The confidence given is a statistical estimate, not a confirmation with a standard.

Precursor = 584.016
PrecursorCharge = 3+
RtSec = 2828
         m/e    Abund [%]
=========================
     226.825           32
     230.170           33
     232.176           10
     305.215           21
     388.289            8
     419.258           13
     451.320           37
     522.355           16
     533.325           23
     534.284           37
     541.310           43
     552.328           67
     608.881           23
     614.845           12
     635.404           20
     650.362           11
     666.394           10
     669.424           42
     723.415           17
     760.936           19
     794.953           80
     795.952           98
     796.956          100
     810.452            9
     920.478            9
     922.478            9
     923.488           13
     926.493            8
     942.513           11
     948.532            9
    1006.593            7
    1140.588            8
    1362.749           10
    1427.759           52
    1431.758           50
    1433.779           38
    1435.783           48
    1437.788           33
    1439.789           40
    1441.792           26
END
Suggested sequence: [TMTpro]-NDK[TMTpro]DFAK[TMTpro]
Estimated probability: 0.99
Chemical formula: C60[13C]21H131N13[15N]6O22; Monoisotopic mass: 1749.0243 Da; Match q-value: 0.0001; Organism: Bdellovibrio bacteriovorus; Precursor neutral mass: 1749.026 Da
Assignments: 305.215 is cleaved tag, 419.258 is b1, 451.320 is y1, 522.355 is y2, 534.284 is b2, 541.310 is b4^2+, 608.881 is y5^2+, 614.845 is b5^2+, 650.362 is b6^2+, 666.394 is y6^2+, 669.424 is y3

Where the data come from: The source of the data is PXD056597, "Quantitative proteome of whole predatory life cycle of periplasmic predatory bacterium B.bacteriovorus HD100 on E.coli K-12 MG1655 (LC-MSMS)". Species of origin: Bdellovibrio bacteriovorus HD100. Sample details: strain: HD100 and K-12 MG1655; material: cell pellet; genotype: wild type; medium: Ca/HEPES buffer. The protein sample was treated with trypsin for digestion. Mass spectrometer: Orbitrap Fusion Lumos.